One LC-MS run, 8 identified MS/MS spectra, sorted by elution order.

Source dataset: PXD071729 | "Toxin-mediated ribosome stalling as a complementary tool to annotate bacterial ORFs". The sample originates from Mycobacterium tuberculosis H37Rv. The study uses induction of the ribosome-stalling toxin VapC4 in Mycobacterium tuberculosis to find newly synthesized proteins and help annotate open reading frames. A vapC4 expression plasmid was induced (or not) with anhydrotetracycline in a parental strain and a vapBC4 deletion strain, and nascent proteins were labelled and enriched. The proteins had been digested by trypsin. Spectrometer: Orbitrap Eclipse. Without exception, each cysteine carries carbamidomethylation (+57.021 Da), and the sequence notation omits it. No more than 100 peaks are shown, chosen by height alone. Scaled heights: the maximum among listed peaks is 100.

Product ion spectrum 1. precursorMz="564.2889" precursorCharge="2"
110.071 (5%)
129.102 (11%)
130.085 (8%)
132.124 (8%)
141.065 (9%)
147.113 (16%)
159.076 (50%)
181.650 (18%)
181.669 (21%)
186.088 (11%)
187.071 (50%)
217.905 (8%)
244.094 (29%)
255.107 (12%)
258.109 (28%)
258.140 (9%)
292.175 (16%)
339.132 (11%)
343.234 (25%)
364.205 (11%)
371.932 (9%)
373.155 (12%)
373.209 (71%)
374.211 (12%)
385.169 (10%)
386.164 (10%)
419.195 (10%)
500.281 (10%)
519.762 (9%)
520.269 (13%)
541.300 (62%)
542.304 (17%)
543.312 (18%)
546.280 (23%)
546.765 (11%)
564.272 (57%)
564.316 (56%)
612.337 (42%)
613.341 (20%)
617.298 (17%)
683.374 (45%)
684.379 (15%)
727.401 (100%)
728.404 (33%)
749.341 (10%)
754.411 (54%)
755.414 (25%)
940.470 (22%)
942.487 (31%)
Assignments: 147.113 -> y1+ +K | 343.234 -> y3+ +PV | 543.312 -> y5+ +AE | 727.401 -> y7+ +PS | 364.205 -> y7++ | 942.487 -> y10+ +GGT | 186.088 -> b2+ +AN | 129.102 -> y1-H2O+ | 130.085 -> y1-NH3+ | 612.337 -> y6-H2O+ | 519.762 -> y11-H2O++ | 613.341 -> y6-H2O+ isotope | 728.404 -> y7+ isotope
Suggested sequence: ANGGTPSAEPVK (confidence 90%)
Probable co-eluting peptide: DAGEAAAPAPEK (2+, m/z 563.77): 187.071 -> b2+ | 244.094 -> b3+ | 373.209 -> y3+ | 541.300 -> y5+ | 683.374 -> y7+ | 754.411 -> y8+ | 940.470 -> y10+

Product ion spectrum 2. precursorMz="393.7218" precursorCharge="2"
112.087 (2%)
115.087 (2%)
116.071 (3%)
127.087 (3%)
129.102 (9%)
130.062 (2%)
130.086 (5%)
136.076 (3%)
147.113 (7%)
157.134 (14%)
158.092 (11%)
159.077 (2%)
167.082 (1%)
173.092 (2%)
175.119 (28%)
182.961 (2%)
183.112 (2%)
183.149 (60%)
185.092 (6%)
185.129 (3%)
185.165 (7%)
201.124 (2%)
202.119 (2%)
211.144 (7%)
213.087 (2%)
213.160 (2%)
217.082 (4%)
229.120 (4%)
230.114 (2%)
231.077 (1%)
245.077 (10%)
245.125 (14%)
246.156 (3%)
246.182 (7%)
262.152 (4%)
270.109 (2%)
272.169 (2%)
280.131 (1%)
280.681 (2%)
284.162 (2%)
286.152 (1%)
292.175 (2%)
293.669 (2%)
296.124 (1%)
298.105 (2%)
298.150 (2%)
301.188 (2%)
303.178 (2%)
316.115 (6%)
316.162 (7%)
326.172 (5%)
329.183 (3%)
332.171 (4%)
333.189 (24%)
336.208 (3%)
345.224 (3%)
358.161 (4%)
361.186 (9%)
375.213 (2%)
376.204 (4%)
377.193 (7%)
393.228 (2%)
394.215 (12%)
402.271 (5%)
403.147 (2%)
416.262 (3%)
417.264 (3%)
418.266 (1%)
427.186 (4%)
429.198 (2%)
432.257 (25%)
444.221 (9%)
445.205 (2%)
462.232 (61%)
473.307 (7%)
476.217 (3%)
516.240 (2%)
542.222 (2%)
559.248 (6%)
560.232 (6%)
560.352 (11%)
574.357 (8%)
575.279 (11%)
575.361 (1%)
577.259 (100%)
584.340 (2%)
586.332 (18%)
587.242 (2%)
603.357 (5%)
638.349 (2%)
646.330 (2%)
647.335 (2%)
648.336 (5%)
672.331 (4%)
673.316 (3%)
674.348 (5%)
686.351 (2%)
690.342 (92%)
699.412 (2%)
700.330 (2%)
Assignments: 147.113 -> y1+ +K | 246.182 -> y2+ +V | 402.271 -> y4+ +GV | 473.307 -> y5+ +A | 574.357 -> y6+ +T | 336.208 -> y7++ +P | 213.087 -> b2+ +DP | 129.102 -> y1-H2O+ | 130.086 -> y1-NH3+ | 296.124 -> b3-H2O+ | 185.092 -> a2+ | 575.361 -> y6+ isotope
Suggested sequence: DPTAGVVK (confidence 90%)

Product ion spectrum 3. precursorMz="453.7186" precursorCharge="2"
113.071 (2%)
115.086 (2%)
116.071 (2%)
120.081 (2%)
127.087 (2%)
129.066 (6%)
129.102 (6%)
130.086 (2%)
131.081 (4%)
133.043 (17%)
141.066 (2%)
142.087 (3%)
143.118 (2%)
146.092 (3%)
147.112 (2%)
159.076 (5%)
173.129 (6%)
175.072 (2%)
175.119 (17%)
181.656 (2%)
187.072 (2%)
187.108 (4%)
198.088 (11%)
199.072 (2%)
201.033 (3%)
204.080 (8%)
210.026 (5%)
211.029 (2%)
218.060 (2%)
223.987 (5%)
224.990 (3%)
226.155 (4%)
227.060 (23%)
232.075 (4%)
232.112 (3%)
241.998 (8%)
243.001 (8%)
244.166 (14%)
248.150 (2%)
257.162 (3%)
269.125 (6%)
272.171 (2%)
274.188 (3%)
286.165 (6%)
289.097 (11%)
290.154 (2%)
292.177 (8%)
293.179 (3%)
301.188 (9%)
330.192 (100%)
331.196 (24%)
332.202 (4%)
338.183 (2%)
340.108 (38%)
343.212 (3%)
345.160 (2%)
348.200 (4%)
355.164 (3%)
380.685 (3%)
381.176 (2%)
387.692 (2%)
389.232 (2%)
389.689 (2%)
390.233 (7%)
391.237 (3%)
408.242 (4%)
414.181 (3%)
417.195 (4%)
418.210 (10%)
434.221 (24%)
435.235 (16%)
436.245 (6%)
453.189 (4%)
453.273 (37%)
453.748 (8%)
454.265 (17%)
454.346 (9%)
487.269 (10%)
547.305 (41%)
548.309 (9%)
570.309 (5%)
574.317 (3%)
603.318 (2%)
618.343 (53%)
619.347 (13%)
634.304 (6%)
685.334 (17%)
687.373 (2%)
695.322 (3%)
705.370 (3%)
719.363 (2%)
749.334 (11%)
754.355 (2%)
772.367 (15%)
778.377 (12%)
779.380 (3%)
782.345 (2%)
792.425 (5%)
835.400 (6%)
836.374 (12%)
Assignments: 175.119 -> y1+ +R | 274.188 -> y2+ +V | 434.221 -> y3+ +C | 547.305 -> y4+ +I | 618.343 -> y5+ +A | 778.377 -> y6+ +C | 389.689 -> y6++ | 835.400 -> y7+ +G | 129.066 -> b2+ +AG | 289.097 -> b3+ +C | 257.162 -> y2-NH3+ | 417.195 -> y3-NH3+ | 381.176 -> y6-NH3++ | 345.160 -> internal CAI | 133.043 -> imm(C(cam)) | 548.309 -> y4+ isotope | 619.347 -> y5+ isotope | 779.380 -> y6+ isotope
Suggested sequence: AGCAICVR (confidence 99%)
Probable co-eluting peptide: ASDM[+15.9949]WGPK (2+, m/z 454.20): 147.112 -> y1+ | 159.076 -> b2+ | 244.166 -> y2+ | 301.188 -> y3+ | 487.269 -> y4+ | 634.304 -> y5+ | 749.334 -> y6+

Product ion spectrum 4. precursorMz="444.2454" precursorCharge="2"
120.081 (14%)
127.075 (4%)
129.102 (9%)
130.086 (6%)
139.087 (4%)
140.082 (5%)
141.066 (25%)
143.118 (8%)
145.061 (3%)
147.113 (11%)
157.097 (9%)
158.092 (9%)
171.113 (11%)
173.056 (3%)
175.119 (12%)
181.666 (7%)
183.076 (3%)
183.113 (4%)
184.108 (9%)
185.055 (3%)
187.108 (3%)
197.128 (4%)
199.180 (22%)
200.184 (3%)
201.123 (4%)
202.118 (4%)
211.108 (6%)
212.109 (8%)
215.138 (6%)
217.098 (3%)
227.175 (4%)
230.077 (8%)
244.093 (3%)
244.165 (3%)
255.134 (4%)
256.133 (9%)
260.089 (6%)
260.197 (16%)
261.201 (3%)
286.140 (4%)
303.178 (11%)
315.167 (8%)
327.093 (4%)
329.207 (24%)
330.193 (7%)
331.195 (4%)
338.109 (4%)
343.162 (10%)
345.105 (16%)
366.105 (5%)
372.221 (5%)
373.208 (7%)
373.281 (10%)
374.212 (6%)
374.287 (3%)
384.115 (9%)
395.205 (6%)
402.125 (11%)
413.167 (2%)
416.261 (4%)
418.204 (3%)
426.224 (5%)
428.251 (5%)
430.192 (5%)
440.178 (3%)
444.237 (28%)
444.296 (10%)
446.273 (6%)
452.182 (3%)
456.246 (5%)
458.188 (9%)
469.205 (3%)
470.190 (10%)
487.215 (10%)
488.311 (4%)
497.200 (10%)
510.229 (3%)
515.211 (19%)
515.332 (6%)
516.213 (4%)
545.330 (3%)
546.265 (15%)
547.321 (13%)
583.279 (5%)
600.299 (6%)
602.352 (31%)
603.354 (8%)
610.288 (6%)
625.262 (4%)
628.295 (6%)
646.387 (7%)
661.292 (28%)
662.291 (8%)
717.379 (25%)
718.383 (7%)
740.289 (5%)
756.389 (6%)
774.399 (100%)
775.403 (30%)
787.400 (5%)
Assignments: 147.113 -> y1+ +K | 260.197 -> y2+ +L | 373.281 -> y3+ +L | 488.311 -> y4+ +D | 545.330 -> y5+ +G | 602.352 -> y6+ +G | 717.379 -> y7+ +D | 774.399 -> y8+ +G | 171.113 -> b2+ +IG | 286.140 -> b3+ +D | 343.162 -> b4+ +G | 515.211 -> b6+ +GD | 628.295 -> b7+ +L | 129.102 -> y1-H2O+ | 130.086 -> y1-NH3+ | 756.389 -> y8-H2O+ | 497.200 -> b6-H2O+ | 610.288 -> b7-H2O+ | 143.118 -> a2+ | 315.167 -> a4+ | 487.215 -> a6+ | 600.299 -> a7+ | 230.077 -> internal GDG | 345.105 -> internal DGGD | 261.201 -> y2+ isotope | 374.287 -> y3+ isotope | 516.213 -> b6+ isotope | 603.354 -> y6+ isotope | 718.383 -> y7+ isotope | 775.403 -> y8+ isotope
Suggested sequence: IGDGGDLLK (confidence 99%)
Probable co-eluting peptide: LIDGADAGR (2+, m/z 444.23): 175.119 -> y1+ | 227.175 -> b2+ | 303.178 -> y3+ | 418.204 -> y4+ | 546.265 -> y6+ | 661.292 -> y7+

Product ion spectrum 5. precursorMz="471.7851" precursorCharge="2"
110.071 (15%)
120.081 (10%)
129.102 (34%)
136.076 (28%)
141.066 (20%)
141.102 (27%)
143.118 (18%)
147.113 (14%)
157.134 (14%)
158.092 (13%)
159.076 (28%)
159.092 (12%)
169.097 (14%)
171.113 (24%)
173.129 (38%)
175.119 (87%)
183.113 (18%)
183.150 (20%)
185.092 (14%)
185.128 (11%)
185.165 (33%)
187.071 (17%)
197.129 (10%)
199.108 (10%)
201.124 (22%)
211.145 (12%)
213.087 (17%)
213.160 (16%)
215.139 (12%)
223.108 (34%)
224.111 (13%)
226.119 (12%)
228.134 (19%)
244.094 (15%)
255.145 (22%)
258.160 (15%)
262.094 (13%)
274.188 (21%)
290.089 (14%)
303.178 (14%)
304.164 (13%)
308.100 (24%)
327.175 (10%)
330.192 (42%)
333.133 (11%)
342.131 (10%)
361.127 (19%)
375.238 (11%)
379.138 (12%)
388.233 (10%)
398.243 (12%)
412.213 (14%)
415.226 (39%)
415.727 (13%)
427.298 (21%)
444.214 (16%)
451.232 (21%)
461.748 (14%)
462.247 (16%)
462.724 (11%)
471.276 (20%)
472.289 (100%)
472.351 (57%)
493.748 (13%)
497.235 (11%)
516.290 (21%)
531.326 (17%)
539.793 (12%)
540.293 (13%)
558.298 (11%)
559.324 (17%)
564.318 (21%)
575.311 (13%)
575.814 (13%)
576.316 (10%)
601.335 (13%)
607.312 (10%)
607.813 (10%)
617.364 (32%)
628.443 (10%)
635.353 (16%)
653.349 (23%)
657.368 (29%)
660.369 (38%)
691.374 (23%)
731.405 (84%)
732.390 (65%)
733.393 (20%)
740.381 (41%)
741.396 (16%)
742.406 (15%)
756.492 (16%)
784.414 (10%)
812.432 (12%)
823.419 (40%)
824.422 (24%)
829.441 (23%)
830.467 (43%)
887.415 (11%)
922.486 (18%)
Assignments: 147.113 -> y1+ +K | 628.443 -> y6+ | 756.492 -> y8+ +GA | 187.071 -> b2+ +GE | 244.094 -> b3+ +G | 129.102 -> y1-H2O+ | 159.076 -> a2+
Suggested sequence: GEGAAVVVLK (confidence 90%)
Probable co-eluting peptide: TPAGVVM[+15.9949]SHQNVR (3+, m/z 471.24): 175.119 -> y1+ | 199.108 -> b2+ | 274.188 -> y2+ | 388.233 -> y3+ | 516.290 -> y4+ | 653.349 -> y5+ | 740.381 -> y6+ | 887.415 -> y7+

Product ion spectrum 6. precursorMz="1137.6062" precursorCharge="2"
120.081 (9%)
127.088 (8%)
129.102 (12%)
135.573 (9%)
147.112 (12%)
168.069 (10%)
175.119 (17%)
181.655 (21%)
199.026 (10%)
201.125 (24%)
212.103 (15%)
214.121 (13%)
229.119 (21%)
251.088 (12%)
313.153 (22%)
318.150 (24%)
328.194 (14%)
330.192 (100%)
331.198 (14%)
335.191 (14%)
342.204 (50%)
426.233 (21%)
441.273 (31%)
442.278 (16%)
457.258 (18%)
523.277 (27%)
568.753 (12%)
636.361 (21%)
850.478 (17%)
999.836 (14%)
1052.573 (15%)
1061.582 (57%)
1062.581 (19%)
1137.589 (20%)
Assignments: 147.112 -> y1+ +K | 335.191 -> y3+ +ST | 523.277 -> y5+ +ST | 636.361 -> y6+ +L | 850.478 -> y8+ +TL | 1061.582 -> y10+ +PN | 229.119 -> b2+ +LD | 342.204 -> b3+ +I | 441.273 -> b4+ +V | 129.102 -> y1-H2O+ | 201.125 -> a2+ | 212.103 -> internal PN | 214.121 -> internal VN | 313.153 -> internal PNT | 426.233 -> internal PNTL | 442.278 -> b4+ isotope | 1062.581 -> y10+ isotope
Suggested sequence: LDIVVNNVGGTMPNTLLSTSTK (confidence 90%)

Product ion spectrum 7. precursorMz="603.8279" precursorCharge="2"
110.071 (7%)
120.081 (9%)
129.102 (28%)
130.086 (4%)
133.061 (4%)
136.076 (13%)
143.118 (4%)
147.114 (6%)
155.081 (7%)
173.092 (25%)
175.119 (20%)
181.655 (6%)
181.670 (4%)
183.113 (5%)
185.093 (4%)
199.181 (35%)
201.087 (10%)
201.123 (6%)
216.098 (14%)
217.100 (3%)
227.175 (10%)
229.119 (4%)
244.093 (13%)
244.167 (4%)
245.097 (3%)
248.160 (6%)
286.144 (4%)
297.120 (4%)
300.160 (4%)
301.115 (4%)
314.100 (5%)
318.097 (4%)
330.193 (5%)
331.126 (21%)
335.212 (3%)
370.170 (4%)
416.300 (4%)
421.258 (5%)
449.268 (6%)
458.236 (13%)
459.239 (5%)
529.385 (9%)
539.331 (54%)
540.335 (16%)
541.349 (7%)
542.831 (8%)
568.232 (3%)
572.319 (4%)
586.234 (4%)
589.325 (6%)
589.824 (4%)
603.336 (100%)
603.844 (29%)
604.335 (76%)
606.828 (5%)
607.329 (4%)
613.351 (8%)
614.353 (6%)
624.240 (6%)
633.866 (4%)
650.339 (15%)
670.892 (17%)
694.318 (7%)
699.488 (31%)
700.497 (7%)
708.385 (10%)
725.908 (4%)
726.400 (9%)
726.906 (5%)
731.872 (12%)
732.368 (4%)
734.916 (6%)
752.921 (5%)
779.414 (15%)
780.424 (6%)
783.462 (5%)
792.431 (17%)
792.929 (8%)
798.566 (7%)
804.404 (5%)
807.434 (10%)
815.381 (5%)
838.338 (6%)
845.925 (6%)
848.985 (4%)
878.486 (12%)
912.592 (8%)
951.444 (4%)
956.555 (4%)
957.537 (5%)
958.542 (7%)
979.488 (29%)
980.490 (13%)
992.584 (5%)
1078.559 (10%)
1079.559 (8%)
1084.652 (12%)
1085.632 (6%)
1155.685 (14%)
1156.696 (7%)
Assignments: 175.119 -> y1+ +R | 421.258 -> y3+ +FV | 807.434 -> y7+ | 979.488 -> y9+ +GD | 1078.559 -> y10+ +V | 458.236 -> b9-H2O++ | 120.081 -> imm(F) | 980.490 -> y9+ isotope | 1079.559 -> y10+ isotope
Suggested sequence: KVGDALSDFVR (confidence 90%)

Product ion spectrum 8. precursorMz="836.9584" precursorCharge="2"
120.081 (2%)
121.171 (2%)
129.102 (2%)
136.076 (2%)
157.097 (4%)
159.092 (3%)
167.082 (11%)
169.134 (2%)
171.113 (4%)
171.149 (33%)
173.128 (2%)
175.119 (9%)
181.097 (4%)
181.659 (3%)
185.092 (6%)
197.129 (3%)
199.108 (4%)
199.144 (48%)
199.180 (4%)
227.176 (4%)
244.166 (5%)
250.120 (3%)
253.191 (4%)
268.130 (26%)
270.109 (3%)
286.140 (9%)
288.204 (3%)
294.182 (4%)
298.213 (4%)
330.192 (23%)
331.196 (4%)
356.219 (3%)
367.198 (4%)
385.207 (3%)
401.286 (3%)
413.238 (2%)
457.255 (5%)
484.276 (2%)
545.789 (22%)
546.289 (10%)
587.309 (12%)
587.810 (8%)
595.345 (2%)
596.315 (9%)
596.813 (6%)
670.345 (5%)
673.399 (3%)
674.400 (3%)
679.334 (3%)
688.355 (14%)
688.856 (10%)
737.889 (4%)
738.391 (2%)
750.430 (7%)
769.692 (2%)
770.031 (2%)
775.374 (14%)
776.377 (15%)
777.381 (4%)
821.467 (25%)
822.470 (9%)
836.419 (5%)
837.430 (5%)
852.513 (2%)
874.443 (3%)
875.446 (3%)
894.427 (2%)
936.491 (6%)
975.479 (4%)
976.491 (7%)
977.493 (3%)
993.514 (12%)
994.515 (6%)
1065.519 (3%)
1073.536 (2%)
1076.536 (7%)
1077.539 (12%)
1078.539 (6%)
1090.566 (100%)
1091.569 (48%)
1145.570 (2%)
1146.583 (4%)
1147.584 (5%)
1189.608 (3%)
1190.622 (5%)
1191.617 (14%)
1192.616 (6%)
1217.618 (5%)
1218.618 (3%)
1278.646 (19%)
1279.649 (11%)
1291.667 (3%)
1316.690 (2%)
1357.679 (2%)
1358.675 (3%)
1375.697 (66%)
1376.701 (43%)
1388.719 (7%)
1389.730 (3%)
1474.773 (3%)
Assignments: 175.119 -> y1+ +R | 288.204 -> y2+ +L | 401.286 -> y3+ +L | 750.430 -> y5+ +YW | 821.467 -> y6+ +A | 936.491 -> y7+ +D | 993.514 -> y8+ +G | 1090.566 -> y9+ +P | 545.789 -> y9++ | 1191.617 -> y10+ +T | 596.315 -> y10++ | 1278.646 -> y11+ +S | 1375.697 -> y12+ +P | 688.355 -> y12++ | 1474.773 -> y13+ +V | 737.889 -> y13++ | 199.144 -> b2+ +VV | 298.213 -> b3+ +V | 976.491 -> y8-NH3+ | 1073.536 -> y9-NH3+ | 587.309 -> y10-H2O++ | 1357.679 -> y12-H2O+ | 1358.675 -> y12-NH3+ | 171.149 -> a2+ | 157.097 -> internal PS-CO | 167.082 -> internal PS-H2O | 169.134 -> internal VP-CO | 171.113 -> internal TP-CO | 181.097 -> internal TP-H2O | 185.092 -> internal PS | 197.129 -> internal VP | 199.108 -> internal TP | 199.180 -> internal LL-CO | 227.176 -> internal LL | 268.130 -> internal PST-H2O | 270.109 -> internal PGD | 286.140 -> internal PST | 385.207 -> internal VPST | 136.076 -> imm(Y) | 159.092 -> imm(W) | 546.289 -> y9++ isotope | 587.810 -> y10-H2O++ isotope | 596.813 -> y10++ isotope | 688.856 -> y12++ isotope | 738.391 -> y13++ isotope | 822.470 -> y6+ isotope | 977.493 -> y8-NH3+ isotope | 994.515 -> y8+ isotope | 1091.569 -> y9+ isotope | 1192.616 -> y10+ isotope | 1279.649 -> y11+ isotope | 1376.701 -> y12+ isotope
Suggested sequence: VVVPSTPGDAYWLLR (confidence 99%)